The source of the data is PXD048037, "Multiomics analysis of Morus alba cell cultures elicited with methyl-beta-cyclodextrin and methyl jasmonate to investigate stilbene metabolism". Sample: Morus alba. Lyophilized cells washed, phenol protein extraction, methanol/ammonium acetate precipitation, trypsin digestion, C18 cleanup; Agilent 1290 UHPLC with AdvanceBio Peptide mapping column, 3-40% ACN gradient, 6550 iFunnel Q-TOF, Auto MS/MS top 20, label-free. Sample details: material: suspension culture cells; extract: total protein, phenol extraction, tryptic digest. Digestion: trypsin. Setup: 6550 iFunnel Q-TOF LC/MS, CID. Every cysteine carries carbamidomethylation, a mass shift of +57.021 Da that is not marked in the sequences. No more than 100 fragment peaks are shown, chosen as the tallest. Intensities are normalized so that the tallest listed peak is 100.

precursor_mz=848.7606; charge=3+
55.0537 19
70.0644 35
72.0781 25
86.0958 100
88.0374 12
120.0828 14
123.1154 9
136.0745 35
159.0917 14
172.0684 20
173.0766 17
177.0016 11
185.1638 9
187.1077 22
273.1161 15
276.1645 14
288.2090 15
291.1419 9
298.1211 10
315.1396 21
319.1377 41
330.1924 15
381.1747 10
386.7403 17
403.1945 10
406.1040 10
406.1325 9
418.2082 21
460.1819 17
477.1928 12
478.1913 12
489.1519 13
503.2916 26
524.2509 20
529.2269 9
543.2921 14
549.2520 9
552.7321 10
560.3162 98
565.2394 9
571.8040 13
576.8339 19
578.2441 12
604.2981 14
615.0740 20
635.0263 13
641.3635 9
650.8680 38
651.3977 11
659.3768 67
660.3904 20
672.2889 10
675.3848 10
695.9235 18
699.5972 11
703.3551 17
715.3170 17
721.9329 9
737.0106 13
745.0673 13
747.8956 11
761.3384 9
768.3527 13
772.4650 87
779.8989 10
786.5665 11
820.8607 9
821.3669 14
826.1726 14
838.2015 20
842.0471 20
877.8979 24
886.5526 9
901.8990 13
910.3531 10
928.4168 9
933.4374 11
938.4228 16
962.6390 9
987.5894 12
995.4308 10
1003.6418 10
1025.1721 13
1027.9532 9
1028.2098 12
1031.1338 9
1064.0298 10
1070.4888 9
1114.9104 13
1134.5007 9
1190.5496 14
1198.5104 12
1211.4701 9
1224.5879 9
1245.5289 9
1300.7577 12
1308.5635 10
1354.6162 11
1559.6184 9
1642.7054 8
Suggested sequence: GNFVWQSFDYPTDTILVGQSLR at M+1, favoured, 80%; else something unlisted, outside chance, 20%
Annotation:
ion	m/z
imm. P	70.0644
imm. V	72.0781
imm. L/I	86.0958
imm. F	120.0828
imm. Y	136.0745
imm. W	159.0917
b2	172.0684
int. GQS	273.1161
a3	291.1419
b3	319.1377
y6^2+	330.1924
y7^2+	386.7403
b4	418.2082
int. DYPT	477.1928
int. QSFD	478.1913
y4	503.2916
y5-NH3	543.2921
y5	560.3162
b5	604.2981
y6-H2O	641.3635
y6	659.3768
b6-NH3	715.3170
y7	772.4650